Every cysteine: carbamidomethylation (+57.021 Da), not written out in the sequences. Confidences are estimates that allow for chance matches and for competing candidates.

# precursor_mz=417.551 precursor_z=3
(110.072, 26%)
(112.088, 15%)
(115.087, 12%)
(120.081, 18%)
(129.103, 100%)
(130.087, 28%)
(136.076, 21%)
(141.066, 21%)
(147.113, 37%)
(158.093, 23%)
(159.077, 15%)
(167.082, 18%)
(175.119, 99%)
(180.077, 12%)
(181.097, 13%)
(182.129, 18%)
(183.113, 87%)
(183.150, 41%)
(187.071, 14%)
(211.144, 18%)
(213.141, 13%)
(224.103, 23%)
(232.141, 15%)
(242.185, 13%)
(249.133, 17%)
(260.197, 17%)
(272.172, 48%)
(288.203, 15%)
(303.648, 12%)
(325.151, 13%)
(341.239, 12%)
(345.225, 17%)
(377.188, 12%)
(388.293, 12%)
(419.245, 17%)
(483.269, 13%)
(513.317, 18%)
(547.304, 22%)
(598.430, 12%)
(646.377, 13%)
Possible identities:
  QVDET[Phospho]PIKLK (prob. 90%)
Mods: phosphorylation on T5; Molecular formula: C52H92N13O20P; Intensity explained: 25%; Bonds covered: 4 of 9; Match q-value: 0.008
Fragment assignments: y1-H2O 129.103 | y1-NH3 130.087 | y1 147.113 | y2-H2O 242.185 | y2 260.197 | b3-H2O 325.151 | y6-H3PO4^2+ 341.239 | y3 388.293 | y5 598.430

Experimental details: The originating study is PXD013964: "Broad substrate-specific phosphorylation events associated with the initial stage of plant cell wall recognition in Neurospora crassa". The sample under study is from Neurospora crassa. The sample: strain: FGSC 2489; genotype: wild type; medium: Vogel's salts, pre-grown on 2% sucrose; treatment: D-xylose; dose: 2 mM; time: 2 minute; extract: IMAC phosphopeptide enrichment. Digested with trypsin. The mass spectrometer used for acquisition was Q Exactive.